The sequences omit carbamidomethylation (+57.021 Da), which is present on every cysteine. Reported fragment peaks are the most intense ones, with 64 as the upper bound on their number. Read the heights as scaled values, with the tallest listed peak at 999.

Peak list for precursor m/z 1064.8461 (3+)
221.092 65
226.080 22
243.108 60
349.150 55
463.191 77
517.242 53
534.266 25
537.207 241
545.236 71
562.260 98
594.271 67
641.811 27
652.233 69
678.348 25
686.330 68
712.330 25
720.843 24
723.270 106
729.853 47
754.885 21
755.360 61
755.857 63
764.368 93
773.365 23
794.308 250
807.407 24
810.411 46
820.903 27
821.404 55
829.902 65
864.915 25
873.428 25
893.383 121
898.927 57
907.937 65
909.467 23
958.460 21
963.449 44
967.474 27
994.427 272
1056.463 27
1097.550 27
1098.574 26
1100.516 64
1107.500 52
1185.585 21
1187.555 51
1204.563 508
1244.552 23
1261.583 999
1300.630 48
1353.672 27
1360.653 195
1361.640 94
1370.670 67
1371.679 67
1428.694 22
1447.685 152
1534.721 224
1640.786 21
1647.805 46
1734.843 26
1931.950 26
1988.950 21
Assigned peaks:
* 537.21 = y4
* 652.23 = y5 +D
* 723.27 = y6 +A
* 794.31 = y7 +A
* 893.38 = y8 +V
* 994.43 = y9 +T
* 1107.50 = y10 +I
* 1204.56 = y11 +P
* 1261.58 = y12 +G
* 1360.65 = y13 +V
* 1447.69 = y14 +S
* 1534.72 = y15 +S
* 1647.81 = y16 +L
* 1734.84 = y17 +S
* 221.09 = b2 +GY
* 349.15 = b3 +Q
* 463.19 = b4 +N
* 562.26 = b5 +V
* 963.45 = b9
* 1100.52 = b10 +H
* 1187.56 = b11 +S
* 594.27 = b11^2+
* 1300.63 = b12 +L
* 1371.68 = b13 +A
* 686.33 = b13^2+
* 729.85 = b14^2+ +S
* 773.37 = b15^2+ +S
* 829.90 = b16^2+ +L
* 873.43 = b17^2+ +S
* 1931.95 = b19 +SV
* 1988.95 = b20 +G
* 1244.55 = y12-17
* 545.24 = b5-17
* 641.81 = b12-18^2+
* 1353.67 = b13-18
* 720.84 = b14-18^2+
* 764.37 = b15-18^2+
* 1640.79 = b16-18
* 820.90 = b16-18^2+
* 821.40 = b16-17^2+
* 864.92 = b17-17^2+
* 907.94 = b18-18^2+
* 534.27 = a5
* 243.11 = internal-QN
Rank 1: GYQNVGKSEHSLASSLSSVGPITVAADCSDR (99%)
Molecular formula: C132H214N40O50S
Calculated monoisotopic mass: 3191.5153 Da
Protein match: Peptidase C1A papain C-terminal domain-containing protein (DPMN_152317, A0A9D4FH91)
Protein positions: 42-72
Protein's organism: Dreissena polymorpha
Precursor neutral mass: 3191.516 Da
Specificity: one end was not made by the enzyme
Order not shown by the fragments: G1-Y2, G6-E9, C28-R31

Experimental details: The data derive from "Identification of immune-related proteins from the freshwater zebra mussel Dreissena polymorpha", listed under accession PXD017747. The sample originates from Dreissena polymorpha. Digestion was done with trypsin. Acquisition instrument: Q Exactive HF.